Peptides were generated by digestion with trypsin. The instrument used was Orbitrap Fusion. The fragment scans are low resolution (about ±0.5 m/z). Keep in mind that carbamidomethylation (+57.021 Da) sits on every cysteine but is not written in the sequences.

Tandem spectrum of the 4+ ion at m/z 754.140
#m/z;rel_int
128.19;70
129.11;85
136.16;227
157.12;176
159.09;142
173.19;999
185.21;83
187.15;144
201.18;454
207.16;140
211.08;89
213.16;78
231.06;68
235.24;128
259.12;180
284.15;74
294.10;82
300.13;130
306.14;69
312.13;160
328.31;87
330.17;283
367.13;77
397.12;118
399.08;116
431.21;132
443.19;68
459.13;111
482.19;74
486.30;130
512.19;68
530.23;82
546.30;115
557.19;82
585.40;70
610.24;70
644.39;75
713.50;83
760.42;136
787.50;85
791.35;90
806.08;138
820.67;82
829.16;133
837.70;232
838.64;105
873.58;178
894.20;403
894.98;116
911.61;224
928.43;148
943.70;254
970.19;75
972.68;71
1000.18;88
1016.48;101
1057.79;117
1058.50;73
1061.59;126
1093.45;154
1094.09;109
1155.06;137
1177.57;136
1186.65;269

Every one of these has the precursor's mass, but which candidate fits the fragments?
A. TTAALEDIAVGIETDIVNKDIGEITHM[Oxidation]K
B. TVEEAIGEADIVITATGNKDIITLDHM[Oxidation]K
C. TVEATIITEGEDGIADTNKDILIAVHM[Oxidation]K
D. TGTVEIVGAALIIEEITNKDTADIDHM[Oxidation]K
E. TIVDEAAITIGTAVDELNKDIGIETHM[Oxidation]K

Answer: B, TVEEAIGEADIVITATGNKDIITLDHM[Oxidation]K. Counting the matched b and y ions gives 4 for A, 18 for B, 12 for C, 10 for D and 7 for E.

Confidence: 99%
Annotation: 129.11 is y1-H2O | 173.19 is a2 | 201.18 is b2 | 294.10 is y2 | 312.13 is b3-H2O | 330.17 is b3 | 431.21 is y3 | 459.13 is b4 | 512.19 is b5-H2O | 530.23 is b5 | 546.30 is y4 | 760.42 is y6 | 791.35 is y22+++ | 837.70 is y15++ | 873.58 is y7 | 894.20 is y16++ | 943.70 is y17++ | 1000.18 is y18++ | 1057.79 is y19++ | 1093.45 is y20++